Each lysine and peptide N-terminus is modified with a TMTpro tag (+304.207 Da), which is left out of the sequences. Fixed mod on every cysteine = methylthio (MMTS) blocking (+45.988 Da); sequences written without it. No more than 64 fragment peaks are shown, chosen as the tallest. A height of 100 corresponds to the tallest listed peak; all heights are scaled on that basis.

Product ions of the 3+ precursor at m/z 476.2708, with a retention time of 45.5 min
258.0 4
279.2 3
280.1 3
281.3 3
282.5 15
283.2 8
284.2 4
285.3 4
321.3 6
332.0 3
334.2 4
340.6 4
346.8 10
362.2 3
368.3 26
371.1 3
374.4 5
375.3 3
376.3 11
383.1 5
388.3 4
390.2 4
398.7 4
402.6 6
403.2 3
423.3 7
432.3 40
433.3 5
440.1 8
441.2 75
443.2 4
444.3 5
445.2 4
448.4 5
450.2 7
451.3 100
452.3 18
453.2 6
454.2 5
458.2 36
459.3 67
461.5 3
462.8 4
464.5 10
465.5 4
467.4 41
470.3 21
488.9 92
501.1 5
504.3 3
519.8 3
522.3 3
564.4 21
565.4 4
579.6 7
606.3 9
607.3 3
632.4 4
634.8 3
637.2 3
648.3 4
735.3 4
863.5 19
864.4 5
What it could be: {"AQEDDLK": "60%", "none of these": "40%"}
Peak identities: 376.3: b1+ | 432.3: b5++ | 451.3: y1+ | 452.3: y1+ isotope | 470.3: prec-H2O+++ | 488.9: b6++ | 504.3: b2+ | 564.4: y2+ | 565.4: y2+ isotope | 863.5: b5+ | 864.4: b5+ isotope

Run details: The sample derives from Homo sapiens. Sample conditions: strain: neuroblastoma cell line expressing inducible ALK-BirA*; material: cells; extract: streptavidin pull-down of biotinylated proteins. The sample was digested using trypsin. Instrument = Orbitrap Fusion Lumos; fragmentation = CID. Fragments were measured at unit resolution, so match them within 0.5 m/z.